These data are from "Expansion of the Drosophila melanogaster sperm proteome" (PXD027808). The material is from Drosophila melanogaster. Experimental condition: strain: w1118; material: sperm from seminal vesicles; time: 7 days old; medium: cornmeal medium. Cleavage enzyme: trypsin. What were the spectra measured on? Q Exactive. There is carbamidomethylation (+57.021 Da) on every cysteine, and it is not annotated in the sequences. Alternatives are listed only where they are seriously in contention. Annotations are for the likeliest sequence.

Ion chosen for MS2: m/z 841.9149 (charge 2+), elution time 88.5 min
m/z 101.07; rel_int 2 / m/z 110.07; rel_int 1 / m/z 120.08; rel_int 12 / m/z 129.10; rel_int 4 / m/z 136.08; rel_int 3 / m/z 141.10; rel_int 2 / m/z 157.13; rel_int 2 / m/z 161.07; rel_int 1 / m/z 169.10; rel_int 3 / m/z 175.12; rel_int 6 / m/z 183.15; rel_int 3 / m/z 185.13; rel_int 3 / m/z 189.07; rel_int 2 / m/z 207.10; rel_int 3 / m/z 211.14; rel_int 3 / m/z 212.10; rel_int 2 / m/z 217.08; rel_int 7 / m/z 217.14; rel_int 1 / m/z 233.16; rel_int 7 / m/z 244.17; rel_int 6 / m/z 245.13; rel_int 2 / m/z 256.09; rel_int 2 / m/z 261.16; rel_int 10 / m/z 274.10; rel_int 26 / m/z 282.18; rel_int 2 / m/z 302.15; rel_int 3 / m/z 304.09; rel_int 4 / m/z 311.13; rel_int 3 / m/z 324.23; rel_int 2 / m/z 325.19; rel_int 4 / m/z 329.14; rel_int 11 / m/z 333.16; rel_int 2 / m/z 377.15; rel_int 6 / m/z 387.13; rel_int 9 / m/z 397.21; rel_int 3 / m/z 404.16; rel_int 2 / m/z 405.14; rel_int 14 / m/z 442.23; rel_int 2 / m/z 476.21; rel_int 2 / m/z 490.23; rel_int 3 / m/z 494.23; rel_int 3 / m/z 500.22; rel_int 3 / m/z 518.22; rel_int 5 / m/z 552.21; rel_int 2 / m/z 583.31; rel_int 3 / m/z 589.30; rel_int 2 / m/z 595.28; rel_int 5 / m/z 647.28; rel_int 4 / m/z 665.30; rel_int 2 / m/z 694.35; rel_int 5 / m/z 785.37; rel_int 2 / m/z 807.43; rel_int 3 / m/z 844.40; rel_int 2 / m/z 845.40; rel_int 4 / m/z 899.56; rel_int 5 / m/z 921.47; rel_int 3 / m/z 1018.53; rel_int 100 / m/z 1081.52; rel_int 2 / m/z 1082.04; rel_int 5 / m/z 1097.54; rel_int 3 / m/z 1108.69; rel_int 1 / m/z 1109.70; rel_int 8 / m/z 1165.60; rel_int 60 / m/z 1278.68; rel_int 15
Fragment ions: {"175.12": "y(1) +R", "494.23": "y(4) +GFD", "595.28": "y(5) +T", "694.35": "y(6) +V", "807.43": "y(7) +L", "921.47": "y(8) +N", "1018.53": "y(9) +P", "1165.60": "y(10) +F", "583.31": "y(10)++", "1278.68": "y(11) +I", "217.08": "b(2) +TD", "274.10": "b(3) +G", "405.14": "b(4) +M", "518.22": "b(5) +I", "665.30": "b(6) +F", "256.09": "b(3)-H2O", "387.13": "b(4)-H2O", "500.22": "b(5)-H2O", "647.28": "b(6)-H2O", "377.15": "a(4)", "490.23": "a(5)", "161.07": "internal GM-CO", "189.07": "internal GM", "212.10": "internal PN", "217.14": "internal MI-CO", "233.16": "internal IF-CO", "245.13": "internal MI", "261.16": "internal IF", "302.15": "internal GMI", "304.09": "internal DGM", "325.19": "internal PNL", "120.08": "immonium F"}
Sequence: TDGMIFPNLVTGFDR
Match confidence: 0.99
Not ruled out: n/a
PTMs: none; Molecular formula: C75H115N19O23S; Theoretical neutral mass: 1681.8134 Da; Error: +1.1 ppm; Backbone bonds with an ion: 11 of 14; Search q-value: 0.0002; Observed mass: 1681.815 Da; Order not shown by the fragments: T1-D2, G12-D14